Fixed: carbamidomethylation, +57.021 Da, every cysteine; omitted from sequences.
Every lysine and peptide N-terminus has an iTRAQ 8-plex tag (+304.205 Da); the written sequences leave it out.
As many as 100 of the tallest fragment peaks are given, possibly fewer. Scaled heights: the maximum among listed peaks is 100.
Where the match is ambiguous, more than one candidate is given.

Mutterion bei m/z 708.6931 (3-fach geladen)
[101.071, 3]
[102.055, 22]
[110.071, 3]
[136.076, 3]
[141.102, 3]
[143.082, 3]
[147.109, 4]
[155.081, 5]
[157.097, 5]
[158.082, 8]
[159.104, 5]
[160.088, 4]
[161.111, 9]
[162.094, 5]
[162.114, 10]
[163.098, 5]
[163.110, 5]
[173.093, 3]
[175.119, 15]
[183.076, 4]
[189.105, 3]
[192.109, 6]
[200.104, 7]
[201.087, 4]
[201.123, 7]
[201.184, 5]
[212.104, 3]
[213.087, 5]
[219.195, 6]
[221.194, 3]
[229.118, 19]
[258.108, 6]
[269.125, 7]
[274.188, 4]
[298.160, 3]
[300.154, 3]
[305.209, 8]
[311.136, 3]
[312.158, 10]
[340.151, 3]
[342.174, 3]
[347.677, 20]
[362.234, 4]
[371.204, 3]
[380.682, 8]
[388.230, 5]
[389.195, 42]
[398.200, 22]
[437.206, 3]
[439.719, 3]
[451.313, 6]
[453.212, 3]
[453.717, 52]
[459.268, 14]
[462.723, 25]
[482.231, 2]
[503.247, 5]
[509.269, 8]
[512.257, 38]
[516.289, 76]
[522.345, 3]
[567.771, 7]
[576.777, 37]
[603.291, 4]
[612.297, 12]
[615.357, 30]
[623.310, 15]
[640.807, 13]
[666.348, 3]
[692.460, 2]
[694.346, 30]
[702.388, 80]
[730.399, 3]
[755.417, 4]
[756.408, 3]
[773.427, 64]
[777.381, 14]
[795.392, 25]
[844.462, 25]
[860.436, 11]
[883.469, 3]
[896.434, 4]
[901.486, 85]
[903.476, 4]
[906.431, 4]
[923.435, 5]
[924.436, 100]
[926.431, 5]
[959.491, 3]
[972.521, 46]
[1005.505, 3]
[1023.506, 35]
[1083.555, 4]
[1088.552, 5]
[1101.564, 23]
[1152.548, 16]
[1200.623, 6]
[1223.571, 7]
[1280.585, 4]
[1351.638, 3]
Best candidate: GM(ox)NATEVQ(deam)AGAASVGANVR, 0.99
PTMs: oxidation on M2 and deamidation on Q8 | Formula: C79[13C]7H146N27[15N]O32S | Calculated monoisotopic mass: 2123.0584 Da | Error: -0.4 ppm | From protein: Glycine cleavage system P protein (GDCP, B7G5Z8) | Taxon: Phaeodactylum tricornutum | Order taken from the database: none
Marked peaks:
- b6, 924.436
- y10, 901.486
- y7, 702.388
- y5, 516.289
- y8, 773.427
- y11, 972.521
- b7, 1023.506
- b4, 694.346
- y6, 615.357
- b5, 795.392
- y9, 844.462
- y12, 1101.564
- immonium E, 102.055
- int(EV), 229.118
- b8, 1152.548
- y1, 175.119
- b3, 623.310
- b5-H2O, 777.381
- y4, 459.268
- b6-CH4SO, 860.436
- b2, 509.269
- b9, 1223.571
- int(EV-CO), 201.123
- int(AGA), 200.104
- int(Q(deam)AG), 258.108
- y13, 1200.623
- int(AT-H2O), 155.081
- b8-CH4SO, 1088.552
- y3, 388.230
- int(VG), 157.097
- int(Q(deam)A), 201.087
- y2, 274.188
- b6-H2O, 906.431
- b1, 362.234
- y8-H2O, 755.417
- y12-H2O, 1083.555
- int(VQ(deam)A), 300.154
- y8-NH3, 756.408
- y3-NH3, 371.204
- y10-H2O, 883.469
- int(AT), 173.093
- int(AA), 143.082
- b11, 1351.638
- int(VGAN), 342.174
- b7-H2O, 1005.505

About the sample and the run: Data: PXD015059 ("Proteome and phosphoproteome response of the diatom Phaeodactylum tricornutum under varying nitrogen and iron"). Sample source (organism): Phaeodactylum tricornutum. Conditions of this sample: material: cells. The protein sample was treated with trypsin for digestion. Instrument | LTQ Orbitrap Velos.